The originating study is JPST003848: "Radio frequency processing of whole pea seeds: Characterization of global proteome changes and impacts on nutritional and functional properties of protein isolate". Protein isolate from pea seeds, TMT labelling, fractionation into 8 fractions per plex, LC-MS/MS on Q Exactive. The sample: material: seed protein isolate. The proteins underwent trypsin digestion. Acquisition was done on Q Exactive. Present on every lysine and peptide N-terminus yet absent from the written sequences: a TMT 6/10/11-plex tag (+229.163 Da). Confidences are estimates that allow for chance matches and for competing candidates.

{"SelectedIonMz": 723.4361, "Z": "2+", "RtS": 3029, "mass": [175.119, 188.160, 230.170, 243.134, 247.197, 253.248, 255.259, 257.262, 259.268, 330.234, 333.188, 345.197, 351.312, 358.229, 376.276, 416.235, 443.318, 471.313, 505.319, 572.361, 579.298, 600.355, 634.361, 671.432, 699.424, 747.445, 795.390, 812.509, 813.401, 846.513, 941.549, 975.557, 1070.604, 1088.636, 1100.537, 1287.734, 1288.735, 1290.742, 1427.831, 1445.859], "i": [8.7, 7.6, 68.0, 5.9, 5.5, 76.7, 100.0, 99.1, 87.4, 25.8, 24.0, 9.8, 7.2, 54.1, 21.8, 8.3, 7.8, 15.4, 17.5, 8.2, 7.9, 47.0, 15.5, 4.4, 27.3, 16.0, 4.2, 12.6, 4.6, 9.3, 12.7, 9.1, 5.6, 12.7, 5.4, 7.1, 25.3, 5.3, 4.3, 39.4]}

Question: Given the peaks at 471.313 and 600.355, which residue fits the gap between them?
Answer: The distance between the peaks is 129.042, which fits the residue mass of glutamate (E), 129.043.

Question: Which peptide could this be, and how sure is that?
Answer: QIEVLEEK
P(correct): 99%

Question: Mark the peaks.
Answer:
ion	m/z
cleaved tag	230.17
a(1)	330.23
b(1)	358.23
y(1)	376.28
a(2)	443.32
b(2)	471.31
y(2)	505.32
a(3)	572.36
b(3)	600.36
y(3)	634.36
a(4)	671.43
b(4)	699.42
y(4)	747.45
b(5)	812.51
y(5)	846.51
b(6)	941.55
y(6)	975.56
y(7)	1088.64
parent	1445.86
Probable co-eluting peptide: DAYFSAIDGTR [z=2] - y(1) 175.12, y(3) 333.19, b(2) 416.24, b(3) 579.30, b(5) 813.40, y(10) 1100.54